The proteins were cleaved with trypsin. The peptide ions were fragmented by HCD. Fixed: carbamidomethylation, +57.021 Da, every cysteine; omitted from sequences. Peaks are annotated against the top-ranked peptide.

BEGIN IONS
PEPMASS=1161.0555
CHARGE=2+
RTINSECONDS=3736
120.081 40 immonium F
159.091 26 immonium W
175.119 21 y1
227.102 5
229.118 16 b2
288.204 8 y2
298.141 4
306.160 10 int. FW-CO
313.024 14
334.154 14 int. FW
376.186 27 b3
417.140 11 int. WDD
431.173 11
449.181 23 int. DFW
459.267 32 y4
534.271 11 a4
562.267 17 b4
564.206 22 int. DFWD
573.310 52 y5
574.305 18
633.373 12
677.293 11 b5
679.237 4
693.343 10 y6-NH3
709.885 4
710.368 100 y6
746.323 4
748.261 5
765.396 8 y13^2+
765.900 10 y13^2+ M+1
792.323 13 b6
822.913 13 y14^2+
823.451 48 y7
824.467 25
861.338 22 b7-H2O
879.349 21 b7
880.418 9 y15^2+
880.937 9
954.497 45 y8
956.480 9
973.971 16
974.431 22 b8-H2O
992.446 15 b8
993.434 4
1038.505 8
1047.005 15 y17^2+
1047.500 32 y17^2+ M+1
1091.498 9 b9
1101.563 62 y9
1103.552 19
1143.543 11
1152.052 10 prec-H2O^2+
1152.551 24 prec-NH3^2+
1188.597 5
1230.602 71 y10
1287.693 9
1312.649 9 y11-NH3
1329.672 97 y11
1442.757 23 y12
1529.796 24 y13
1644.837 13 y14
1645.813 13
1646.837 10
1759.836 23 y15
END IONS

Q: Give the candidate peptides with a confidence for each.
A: {"LDFWDDSIVEFMIHNGNLR": "99%"}